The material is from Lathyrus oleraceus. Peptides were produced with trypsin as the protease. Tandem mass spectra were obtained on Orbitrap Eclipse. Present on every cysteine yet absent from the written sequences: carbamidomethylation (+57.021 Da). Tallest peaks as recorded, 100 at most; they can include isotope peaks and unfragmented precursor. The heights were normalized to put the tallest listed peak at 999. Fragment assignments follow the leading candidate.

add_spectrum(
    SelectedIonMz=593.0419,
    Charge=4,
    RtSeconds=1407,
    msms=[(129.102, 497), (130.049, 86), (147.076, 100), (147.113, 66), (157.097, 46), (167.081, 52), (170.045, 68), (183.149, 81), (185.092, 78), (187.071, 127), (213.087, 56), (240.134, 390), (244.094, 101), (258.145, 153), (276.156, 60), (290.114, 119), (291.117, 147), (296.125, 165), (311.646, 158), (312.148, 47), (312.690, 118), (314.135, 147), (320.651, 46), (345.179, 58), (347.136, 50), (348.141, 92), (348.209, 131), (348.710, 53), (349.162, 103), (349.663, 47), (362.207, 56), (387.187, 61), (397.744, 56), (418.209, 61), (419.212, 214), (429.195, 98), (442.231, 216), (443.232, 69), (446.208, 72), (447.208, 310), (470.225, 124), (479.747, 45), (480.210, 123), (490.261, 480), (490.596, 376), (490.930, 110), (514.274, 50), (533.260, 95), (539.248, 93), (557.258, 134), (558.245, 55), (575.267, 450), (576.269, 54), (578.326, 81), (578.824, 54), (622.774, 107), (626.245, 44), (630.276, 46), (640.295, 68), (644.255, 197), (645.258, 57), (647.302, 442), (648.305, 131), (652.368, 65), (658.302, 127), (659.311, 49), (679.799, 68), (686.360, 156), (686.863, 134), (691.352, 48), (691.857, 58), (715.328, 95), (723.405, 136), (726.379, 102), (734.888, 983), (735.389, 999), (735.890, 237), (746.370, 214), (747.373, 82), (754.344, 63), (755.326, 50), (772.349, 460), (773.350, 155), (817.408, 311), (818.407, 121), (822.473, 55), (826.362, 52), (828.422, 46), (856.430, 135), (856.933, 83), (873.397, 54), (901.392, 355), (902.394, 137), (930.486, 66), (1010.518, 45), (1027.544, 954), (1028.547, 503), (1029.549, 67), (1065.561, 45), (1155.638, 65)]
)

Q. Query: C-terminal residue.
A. Lysine (K).

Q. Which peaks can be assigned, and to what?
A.
* 147.113 = y1+
* 276.156 = y2+
* 533.260 = y4+
* 647.302 = y5+
* 746.370 = y6+
* 817.408 = y7+
* 930.486 = y8+
* 1027.544 = y9+
* 514.274 = y9++
* 1155.638 = y10+
* 578.326 = y10++
* 686.360 = y12++
* 734.888 = y13++
* 490.261 = y13+++
* 856.430 = y16++
* 258.145 = b2+
* 470.225 = b4+
* 557.258 = b5+
* 658.302 = b6+
* 715.328 = b7+
* 772.349 = b8+
* 901.392 = b9+
* 129.102 = y1-H2O+
* 387.187 = y3-NH3+
* 630.276 = y5-NH3+
* 1010.518 = y9-NH3+
* 726.379 = y13-NH3++
* 240.134 = b2-H2O+
* 539.248 = b5-H2O+
* 640.295 = b6-H2O+
* 320.651 = b6-H2O++
* 349.162 = b7-H2O++
* 754.344 = b8-H2O+
* 755.326 = b8-NH3+
* 442.231 = a4+
* 873.397 = a9+
* 157.097 = int. PS-CO
* 167.081 = int. PS-H2O
* 185.092 = int. PS
* 187.071 = int. GE
* 213.087 = int. PD
* 244.094 = int. NE
* 296.125 = int. EPS-H2O
* 314.135 = int. EPS
* 345.179 = int. SEK
* 652.368 = int. PSEKPI
* 349.663 = b7-H2O++ iso1
* 443.232 = a4+ iso1
* 490.596 = y13+++ iso1
* 490.930 = y13+++ iso2
* 578.824 = y10++ iso1
* 648.305 = y5+ iso1
* 659.311 = b6+ iso1
* 686.863 = y12++ iso1
* 735.389 = y13++ iso1
* 735.890 = y13++ iso2
* 747.373 = y6+ iso1
* 773.350 = b8+ iso1
* 818.407 = y7+ iso1
* 856.933 = y16++ iso1
* 902.394 = b9+ iso1
* 1028.547 = y9+ iso1
* 1029.549 = y9+ iso2

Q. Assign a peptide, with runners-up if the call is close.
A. KEPDSTGGEPSEKPIAVNEQEK
Posterior probability: 99%

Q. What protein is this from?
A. Sec-independent protein translocase protein TATA, chloroplastic (KIW84_030328, A0A9D5AZ57, Pisum sativum), residues 113 to 134.

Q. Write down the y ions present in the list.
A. y1, y2, y4, y5, y6, y7, y8, y9, y10, y12, y13 and y16.

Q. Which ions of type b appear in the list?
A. b2, b4, b5, b6, b7, b8 and b9.

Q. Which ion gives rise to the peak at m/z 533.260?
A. At m/z 533.260 the ion is y4+, which denotes the last 4 residues (EQEK), charge 1+.